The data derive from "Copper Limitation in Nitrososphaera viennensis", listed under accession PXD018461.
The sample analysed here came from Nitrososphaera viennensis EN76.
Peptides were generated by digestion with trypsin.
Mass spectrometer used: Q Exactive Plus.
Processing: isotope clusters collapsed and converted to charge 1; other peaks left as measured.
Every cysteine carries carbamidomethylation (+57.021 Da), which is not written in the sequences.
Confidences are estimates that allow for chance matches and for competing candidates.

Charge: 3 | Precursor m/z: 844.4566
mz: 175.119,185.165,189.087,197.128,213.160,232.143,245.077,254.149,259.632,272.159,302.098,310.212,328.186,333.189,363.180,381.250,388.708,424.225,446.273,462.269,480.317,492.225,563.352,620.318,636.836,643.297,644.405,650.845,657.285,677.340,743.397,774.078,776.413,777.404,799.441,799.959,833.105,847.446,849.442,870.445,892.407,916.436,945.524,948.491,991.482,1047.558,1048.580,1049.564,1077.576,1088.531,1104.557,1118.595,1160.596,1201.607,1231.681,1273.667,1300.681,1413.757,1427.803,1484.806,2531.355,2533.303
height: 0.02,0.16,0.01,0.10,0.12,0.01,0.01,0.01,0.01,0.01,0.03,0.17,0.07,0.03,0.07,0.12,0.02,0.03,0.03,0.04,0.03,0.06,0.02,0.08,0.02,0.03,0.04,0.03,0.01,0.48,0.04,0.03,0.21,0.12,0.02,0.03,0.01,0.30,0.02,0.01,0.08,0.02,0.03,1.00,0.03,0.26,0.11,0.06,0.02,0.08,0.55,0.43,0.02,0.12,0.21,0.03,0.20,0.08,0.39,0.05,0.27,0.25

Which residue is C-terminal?
It is arginine (R).

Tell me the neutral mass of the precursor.
2530.348 Da, i.e. (m/z − 1.00728) × 3.

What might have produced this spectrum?
LVDEGEKYGIPVLAVTAVGKEMGR (0.99)

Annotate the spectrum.
y(1) 175.12; y(2) 232.14; y(3) 363.18; y(4) 492.23; y(5) 620.32; y(6) 677.34; y(7) 776.41; y(7)++ 388.71; y(8) 847.45; y(8)++ 424.23; y(9) 948.49; y(10) 1047.56; y(11) 1118.60; y(12) 1231.68; y(14) 1427.80; b(2) 213.16; b(3) 328.19; b(6) 643.30; b(9) 991.48; b(10) 1104.56; b(11) 1201.61; b(12) 1300.68; b(12)++ 650.85; b(13) 1413.76; b(14) 1484.81; b(8)-H2O 916.44; a(2) 185.17; precursor 2531.36; int(PV) 197.13; int(DE) 245.08; int(AVT-H2O) 254.15; int(AVT) 272.16; int(DEG) 302.10; int(IPV) 310.21; int(PVLA) 381.25; int(KYGI) 462.27; int(PVLAV) 480.32

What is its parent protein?
Putative aldolase LsrF (lsrF, A0A060HEH8), residues 129 to 152.

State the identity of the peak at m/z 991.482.
m/z 991.482 represents b(9), namely the first 9 residues (LVDEGEKYG), charge 1+.

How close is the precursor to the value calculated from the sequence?
Referenced to the computed m/z of 844.4561, the error is +0.6 ppm.

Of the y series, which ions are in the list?
y1, y2, y3, y4, y5, y6, y7, y8, y9, y10, y11, y12 and y14.